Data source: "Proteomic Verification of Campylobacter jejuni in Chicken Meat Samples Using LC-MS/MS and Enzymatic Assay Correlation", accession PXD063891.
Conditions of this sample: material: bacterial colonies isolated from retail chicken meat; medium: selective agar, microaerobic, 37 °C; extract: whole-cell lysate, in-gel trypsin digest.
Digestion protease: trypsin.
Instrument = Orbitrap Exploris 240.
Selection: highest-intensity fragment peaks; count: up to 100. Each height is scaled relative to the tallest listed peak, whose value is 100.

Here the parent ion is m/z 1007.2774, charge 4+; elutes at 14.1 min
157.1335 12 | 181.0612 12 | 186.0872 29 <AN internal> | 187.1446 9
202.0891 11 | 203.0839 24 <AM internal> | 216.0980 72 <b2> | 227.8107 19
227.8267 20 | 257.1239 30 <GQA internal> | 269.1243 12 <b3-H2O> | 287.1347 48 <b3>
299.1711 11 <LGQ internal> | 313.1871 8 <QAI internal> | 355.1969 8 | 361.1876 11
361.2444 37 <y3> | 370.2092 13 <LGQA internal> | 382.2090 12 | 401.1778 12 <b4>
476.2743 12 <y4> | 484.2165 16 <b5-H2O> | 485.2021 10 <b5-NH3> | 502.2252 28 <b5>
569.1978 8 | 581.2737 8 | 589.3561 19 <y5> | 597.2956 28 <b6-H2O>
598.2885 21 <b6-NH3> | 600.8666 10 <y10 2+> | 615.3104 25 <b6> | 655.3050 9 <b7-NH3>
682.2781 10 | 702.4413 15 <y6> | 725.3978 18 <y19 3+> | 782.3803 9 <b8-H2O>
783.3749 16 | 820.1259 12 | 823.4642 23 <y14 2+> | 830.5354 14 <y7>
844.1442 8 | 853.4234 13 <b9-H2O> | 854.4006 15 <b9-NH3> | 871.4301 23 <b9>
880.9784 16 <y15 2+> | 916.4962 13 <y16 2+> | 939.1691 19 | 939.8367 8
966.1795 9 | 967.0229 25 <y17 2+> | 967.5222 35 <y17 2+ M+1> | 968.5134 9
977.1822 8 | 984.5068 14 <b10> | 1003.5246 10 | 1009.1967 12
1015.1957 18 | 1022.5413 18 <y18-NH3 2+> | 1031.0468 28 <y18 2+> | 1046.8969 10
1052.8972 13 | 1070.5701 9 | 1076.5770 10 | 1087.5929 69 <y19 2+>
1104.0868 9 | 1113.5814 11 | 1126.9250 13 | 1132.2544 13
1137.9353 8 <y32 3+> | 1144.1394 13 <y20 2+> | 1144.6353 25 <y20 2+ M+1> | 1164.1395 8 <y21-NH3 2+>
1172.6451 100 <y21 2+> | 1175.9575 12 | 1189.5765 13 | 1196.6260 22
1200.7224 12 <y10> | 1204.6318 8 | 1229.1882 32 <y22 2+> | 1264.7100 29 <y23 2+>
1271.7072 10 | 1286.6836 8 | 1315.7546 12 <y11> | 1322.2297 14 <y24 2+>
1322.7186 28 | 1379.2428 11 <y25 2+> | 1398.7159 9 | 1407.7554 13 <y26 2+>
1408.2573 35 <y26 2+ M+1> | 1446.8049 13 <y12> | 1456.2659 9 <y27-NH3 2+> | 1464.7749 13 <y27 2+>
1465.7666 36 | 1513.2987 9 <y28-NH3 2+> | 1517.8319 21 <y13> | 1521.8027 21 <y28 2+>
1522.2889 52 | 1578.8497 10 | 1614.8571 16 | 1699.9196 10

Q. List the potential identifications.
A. SQANTLGQAINNGNDALGILQTADKAMDEQLKILDTIK (0.99)

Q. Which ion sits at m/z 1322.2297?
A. m/z 1322.2297: y24 2+, the last 24 residues (DALGILQTADKAMDEQLKILDTIK), charge 2+.